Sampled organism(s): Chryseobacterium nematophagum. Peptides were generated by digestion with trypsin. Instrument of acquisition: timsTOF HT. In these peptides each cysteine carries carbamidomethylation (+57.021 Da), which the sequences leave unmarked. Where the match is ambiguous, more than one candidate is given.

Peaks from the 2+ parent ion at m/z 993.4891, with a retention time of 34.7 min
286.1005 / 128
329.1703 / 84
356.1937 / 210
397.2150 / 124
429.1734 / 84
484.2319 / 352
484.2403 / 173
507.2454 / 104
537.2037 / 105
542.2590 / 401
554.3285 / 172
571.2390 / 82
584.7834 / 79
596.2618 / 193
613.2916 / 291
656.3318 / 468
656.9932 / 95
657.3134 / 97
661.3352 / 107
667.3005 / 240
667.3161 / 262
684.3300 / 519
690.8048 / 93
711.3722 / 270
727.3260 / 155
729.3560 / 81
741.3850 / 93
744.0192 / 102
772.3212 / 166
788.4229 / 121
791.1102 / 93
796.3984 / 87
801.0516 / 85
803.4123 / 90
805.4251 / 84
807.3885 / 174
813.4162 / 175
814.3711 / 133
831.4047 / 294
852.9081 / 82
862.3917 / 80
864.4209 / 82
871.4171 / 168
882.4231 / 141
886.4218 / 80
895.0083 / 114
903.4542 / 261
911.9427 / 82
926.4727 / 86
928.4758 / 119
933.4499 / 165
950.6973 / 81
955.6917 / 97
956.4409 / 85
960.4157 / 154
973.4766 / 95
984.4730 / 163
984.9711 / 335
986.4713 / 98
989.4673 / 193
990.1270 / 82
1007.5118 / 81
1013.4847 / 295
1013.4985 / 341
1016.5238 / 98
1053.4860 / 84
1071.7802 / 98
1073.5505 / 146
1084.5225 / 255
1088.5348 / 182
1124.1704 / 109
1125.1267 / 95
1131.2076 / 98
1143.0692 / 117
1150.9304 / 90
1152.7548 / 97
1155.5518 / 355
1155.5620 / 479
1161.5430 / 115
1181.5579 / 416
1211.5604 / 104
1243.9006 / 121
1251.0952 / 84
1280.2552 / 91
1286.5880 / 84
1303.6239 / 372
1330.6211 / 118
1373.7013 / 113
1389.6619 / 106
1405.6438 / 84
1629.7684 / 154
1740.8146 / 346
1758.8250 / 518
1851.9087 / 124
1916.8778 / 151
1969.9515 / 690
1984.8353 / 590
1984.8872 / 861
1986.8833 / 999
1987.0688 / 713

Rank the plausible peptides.
LNQGEAAFAASNTNISSYK
ID confidence: high
Could also be: n/a

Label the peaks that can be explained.
b3 = 356.19 | y3 = 397.22 | int(NQGE) = 429.17 | y4 = 484.24 | y9++ = 507.25 | b5 = 542.26 | b6-NH3 = 596.26 | b6 = 613.29 | b7-NH3 = 667.30 | b7 = 684.33 | y6 = 711.37 | y16-NH3++ = 807.39 | b8-NH3 = 814.37 | b8 = 831.40 | y17-NH3++ = 871.42 | y8 = 926.47 | b10-NH3 = 956.44 | b10 = 973.48 | prec-H2O++ = 984.47 | prec-NH3++ = 984.97 | y9 = 1013.48 | y10 = 1084.52 | y11 = 1155.56 | b14 = 1389.66 | y17-H2O = 1740.81 | y17 = 1758.83